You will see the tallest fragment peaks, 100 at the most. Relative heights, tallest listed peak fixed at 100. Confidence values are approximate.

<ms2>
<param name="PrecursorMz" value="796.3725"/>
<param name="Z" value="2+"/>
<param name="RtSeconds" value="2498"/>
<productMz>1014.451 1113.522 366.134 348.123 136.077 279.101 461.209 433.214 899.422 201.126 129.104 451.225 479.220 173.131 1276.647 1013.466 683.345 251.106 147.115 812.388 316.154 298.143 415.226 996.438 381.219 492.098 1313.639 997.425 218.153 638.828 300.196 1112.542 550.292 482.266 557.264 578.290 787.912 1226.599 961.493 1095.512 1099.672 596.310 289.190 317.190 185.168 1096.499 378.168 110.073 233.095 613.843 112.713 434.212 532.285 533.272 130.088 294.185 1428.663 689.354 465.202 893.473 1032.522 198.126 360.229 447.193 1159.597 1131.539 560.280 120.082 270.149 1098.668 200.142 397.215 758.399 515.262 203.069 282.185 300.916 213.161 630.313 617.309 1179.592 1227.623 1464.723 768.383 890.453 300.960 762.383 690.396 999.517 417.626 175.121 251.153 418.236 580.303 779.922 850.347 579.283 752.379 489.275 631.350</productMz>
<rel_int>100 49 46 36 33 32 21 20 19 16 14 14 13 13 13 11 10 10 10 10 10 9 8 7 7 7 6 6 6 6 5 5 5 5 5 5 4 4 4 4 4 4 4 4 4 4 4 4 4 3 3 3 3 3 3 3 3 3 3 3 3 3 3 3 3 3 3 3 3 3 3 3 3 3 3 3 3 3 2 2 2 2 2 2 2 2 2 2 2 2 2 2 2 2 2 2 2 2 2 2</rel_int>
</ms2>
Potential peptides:
* YDSLVN[Deamidated]SESNTSFK [0.99]
Modified residues: deamidation on N6
Chemical formula: C68H102N16O28
Precursor error: +16.0 ppm
Bonds covered: 13 of 13
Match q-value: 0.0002
Precursor neutral mass: 1590.730 Da
Interpreted peaks: imm. F at 120.082; y1-H2O at 129.104; y1-NH3 at 130.088; imm. Y at 136.077; y1 at 147.115; int(SL-CO) at 173.131; int(LV-CO) at 185.168; int(SL) at 201.126; int(DS) at 203.069; int(LV) at 213.161; a2 at 251.106; b2 at 279.101; int(SLV-H2O) at 282.185; y2 at 294.185; int(DSL-H2O) at 298.143; int(SLV) at 300.196; int(DSL) at 316.154; b3-H2O at 348.123; b3 at 366.134; y3 at 381.219; int(DSLV) at 415.226; a4 at 451.225; b4-H2O at 461.209; b4 at 479.220; y4 at 482.266; a5 at 550.292; y10^2+ at 557.264; b5-H2O at 560.280; b5 at 578.290; y5-NH3 at 579.283; y5 at 596.310; y6 at 683.345; y7 at 812.388; y8 at 899.422; y9-H2O at 996.438; y9-NH3 at 997.425; y9 at 1014.451; y10-H2O at 1095.512; y10-NH3 at 1096.499; y10 at 1113.522; y11 at 1226.599; y12 at 1313.639; y13 at 1428.663

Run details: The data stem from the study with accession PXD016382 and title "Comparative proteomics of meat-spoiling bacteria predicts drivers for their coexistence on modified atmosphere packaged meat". Conditions of this sample: material: bacterial cells; medium: meat simulation medium; time: exponential growth phase. enzyme=trypsin. Note that the data were acquired on Q Exactive HF-X with HCD fragmentation.